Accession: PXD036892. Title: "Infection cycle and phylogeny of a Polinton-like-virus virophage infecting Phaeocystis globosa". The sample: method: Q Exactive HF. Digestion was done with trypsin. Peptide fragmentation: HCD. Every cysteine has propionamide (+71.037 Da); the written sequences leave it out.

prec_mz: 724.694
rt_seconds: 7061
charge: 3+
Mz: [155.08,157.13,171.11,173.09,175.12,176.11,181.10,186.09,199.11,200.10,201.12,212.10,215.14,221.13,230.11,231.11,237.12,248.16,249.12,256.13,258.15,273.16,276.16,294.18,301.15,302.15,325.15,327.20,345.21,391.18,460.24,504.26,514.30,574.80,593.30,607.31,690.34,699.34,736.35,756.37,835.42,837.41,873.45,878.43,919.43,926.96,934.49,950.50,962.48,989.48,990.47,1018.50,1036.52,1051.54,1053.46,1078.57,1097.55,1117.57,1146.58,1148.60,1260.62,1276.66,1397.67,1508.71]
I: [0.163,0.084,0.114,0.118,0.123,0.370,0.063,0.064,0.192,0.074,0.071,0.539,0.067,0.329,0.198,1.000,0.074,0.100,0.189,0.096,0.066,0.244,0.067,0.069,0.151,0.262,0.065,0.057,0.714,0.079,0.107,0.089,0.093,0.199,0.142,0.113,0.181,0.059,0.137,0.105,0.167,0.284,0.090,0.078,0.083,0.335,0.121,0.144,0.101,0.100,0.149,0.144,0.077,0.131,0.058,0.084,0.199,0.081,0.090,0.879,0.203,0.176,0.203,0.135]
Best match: FTAPGTSIHYYVVEFDPTK (0.99)
Chemical formula: C103H146N22O30
Cleavages seen: 13 of 18
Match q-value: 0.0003
From protein: Nucleoside-diphosphate kinase (PANT1444_LOCUS9086, A0A7S0EJZ2)
Position in protein: 166-184
Residues whose order the peaks leave open: F1-T2, G5-I8, T18-K19
Peak identities:
  155.08 internal-PG
  171.11 internal-PT-CO
  173.09 internal-TA
  181.10 internal-PT-H2O
  199.11 internal-PT
  201.12 internal-SI
  221.13 a2
  231.11 b2-H2O
  248.16 y2
  249.12 b2
  256.13 internal-PGT
  302.15 b3-H2O
  327.20 y3-H2O
  345.21 y3
  460.24 y4
  593.30 internal-PGTSIH
  607.31 y5
  699.34 y11^2
  736.35 y6
  835.42 y7
  878.43 y15^2
  926.96 y16^2
  934.49 y8
  962.48 y17^2
  1097.55 y9
  1260.62 y10
  1397.67 y11